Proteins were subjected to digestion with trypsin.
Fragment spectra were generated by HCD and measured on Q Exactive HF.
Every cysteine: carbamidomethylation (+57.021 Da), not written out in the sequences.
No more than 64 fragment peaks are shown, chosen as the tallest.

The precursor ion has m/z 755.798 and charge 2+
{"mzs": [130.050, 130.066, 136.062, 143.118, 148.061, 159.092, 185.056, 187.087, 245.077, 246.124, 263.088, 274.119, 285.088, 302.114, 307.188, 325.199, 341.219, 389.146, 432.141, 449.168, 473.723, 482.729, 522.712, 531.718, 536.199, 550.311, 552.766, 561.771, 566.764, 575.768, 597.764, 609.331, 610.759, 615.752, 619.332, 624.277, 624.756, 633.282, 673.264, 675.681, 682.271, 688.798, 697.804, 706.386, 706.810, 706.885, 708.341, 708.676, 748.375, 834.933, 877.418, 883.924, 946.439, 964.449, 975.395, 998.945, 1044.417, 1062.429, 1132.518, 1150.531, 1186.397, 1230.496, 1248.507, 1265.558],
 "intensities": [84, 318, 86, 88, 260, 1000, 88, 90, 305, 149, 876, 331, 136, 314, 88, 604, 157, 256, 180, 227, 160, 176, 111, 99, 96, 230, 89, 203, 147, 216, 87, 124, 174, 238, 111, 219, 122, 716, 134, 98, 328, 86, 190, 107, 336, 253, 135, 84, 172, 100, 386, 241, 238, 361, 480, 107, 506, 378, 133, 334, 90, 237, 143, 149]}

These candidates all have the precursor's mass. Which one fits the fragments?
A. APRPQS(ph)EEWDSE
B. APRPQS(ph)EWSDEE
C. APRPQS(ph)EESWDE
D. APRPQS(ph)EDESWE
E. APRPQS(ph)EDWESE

C - APRPQS(ph)EESWDE. Matched b and y ions stand at 7 for A, 5 for B, 13 for C, 5 for D and 5 for E.

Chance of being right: 0.99
Matched peaks: 148.061 is y1, 263.088 is y2, 449.168 is y3, 536.199 is y4, 1186.397 is y9, 325.199 is b3, 550.311 is b5, 975.395 is b8, 1062.429 is b9, 531.718 is b9²⁺, 1248.507 is b10, 624.756 is b10²⁺, 682.271 is b11²⁺, 130.050 is y1-H2O, 245.077 is y2-H2O, 307.188 is b3-H2O, 619.332 is b6-H3PO4, 748.375 is b7-H3PO4, 877.418 is b8-H3PO4, 964.449 is b9-H3PO4, 1044.417 is b9-H2O, 482.729 is b9-H3PO4²⁺, 522.712 is b9-H2O²⁺, 1150.531 is b10-H3PO4, 1230.496 is b10-H2O, 575.768 is b10-H3PO4²⁺, 615.752 is b10-H2O²⁺, 1265.558 is b11-H3PO4, 633.282 is b11-H3PO4²⁺, 673.264 is b11-H2O²⁺, 706.810 is p-H3PO4²⁺, 246.124 is int(SW-CO), 274.119 is int(SW), 302.114 is int(WD), 389.146 is int(SWD), 159.092 is immonium W